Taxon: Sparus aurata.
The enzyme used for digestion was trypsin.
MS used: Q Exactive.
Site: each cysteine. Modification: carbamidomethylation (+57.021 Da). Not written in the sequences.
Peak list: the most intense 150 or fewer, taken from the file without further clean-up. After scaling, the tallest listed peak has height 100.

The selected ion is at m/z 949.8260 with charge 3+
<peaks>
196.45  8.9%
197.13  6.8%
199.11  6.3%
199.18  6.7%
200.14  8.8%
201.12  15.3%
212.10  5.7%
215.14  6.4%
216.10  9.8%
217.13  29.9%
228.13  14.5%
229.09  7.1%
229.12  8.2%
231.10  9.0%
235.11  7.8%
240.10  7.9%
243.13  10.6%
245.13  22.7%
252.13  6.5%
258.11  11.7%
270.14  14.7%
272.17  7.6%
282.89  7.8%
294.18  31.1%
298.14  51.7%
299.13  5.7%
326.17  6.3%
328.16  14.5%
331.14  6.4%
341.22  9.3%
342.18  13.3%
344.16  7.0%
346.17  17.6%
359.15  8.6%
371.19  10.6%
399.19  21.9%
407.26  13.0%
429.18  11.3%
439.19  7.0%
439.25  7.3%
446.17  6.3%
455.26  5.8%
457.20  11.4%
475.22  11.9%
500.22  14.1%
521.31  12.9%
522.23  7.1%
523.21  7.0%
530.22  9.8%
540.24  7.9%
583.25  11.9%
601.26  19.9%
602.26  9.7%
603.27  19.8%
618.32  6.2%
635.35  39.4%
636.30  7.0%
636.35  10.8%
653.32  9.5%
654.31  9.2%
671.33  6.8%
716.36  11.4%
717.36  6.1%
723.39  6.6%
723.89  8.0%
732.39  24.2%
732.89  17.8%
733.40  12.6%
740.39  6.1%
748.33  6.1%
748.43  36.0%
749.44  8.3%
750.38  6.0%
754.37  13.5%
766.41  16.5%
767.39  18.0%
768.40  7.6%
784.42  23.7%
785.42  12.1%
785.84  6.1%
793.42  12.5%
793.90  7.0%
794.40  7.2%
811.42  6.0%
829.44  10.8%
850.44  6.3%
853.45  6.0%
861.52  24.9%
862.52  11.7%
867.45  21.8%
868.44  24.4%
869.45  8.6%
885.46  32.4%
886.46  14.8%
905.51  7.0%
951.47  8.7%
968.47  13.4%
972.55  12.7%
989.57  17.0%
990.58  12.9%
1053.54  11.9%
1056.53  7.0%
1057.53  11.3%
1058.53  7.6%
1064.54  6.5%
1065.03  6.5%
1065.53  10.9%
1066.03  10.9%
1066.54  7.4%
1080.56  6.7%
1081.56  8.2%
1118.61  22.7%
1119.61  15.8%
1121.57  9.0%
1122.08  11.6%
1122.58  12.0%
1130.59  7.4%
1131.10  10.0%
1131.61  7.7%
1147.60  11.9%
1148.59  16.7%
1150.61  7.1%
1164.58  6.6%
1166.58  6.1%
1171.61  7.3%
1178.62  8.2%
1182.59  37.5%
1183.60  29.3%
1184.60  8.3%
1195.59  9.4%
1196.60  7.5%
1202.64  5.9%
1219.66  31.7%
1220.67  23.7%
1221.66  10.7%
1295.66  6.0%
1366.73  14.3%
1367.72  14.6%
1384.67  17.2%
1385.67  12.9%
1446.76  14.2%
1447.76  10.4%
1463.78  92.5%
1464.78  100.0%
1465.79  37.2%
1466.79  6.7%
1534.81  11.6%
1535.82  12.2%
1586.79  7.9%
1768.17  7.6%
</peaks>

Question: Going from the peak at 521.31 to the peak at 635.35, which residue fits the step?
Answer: Spacing 114.04 -> asparagine (N), residue mass 114.04.

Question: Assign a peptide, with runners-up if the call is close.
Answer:
1. GPSNTTLITPAEMAPFTEQLLNNLFK - secure

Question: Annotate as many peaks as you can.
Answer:
mz,ion
294.18,y2
407.26,y3
521.31,y4
635.35,y5
748.43,y6
861.52,y7
989.57,y8
1118.61,y9
1219.66,y10
1366.73,y11
1463.78,y12
732.39,y12(2+)
1534.81,y13
869.45,y23(3+)
457.20,b5
671.33,b7
784.42,b8
885.46,b9
1053.54,b11
1182.59,b12
1384.67,b14
618.32,y5-NH3
972.55,y8-NH3
1202.64,y10-NH3
1446.76,y12-NH3
723.39,y12-H2O(2+)
723.89,y12-NH3(2+)
439.19,b5-H2O
540.24,b6-H2O
653.32,b7-H2O
654.31,b7-NH3
766.41,b8-H2O
767.39,b8-NH3
867.45,b9-H2O
868.44,b9-NH3
1164.58,b12-H2O
197.13,int(TL-H2O)
199.11,int(TP)
200.14,int(LN-CO)
215.14,int(TL)
216.10,int(NT)
217.13,int(PF-CO)
228.13,int(LN)
229.09,int(NN)
231.10,int(TE)
240.10,int(EQ-H2O)
245.13,int(PF)
252.13,int(TPA-H2O)
258.11,int(EQ)
270.14,int(TPA)
298.14,int(PAE)
299.13,int(PSN)
328.16,int(PFT-H2O)
341.22,int(LLN)
342.18,int(LNN)
346.17,int(PFT)
359.15,int(TEQ)
371.19,int(EQL)
399.19,int(TPAE)
429.18,int(PAEM)
455.26,int(LLNN)
475.22,int(PFTE)
500.22,int(PAEMA)
603.27,int(PFTEQ)
716.36,int(PFTEQL)
636.35,y5+i
717.36,int(PFTEQL)+i
732.89,y12(2+)+i
733.40,y12(2+)+2i
749.44,y6+i
768.40,b8-NH3+i
785.42,b8+i
862.52,y7+i
886.46,b9+i
990.58,y8+i
1119.61,y9+i
1183.60,b12+i
1184.60,b12+2i
1220.67,y10+i
1221.66,y10+2i
1367.72,y11+i
1385.67,b14+i
1447.76,y12-NH3+i
1464.78,y12+i
1465.79,y12+2i
1466.79,y12+3i
1535.82,y13+i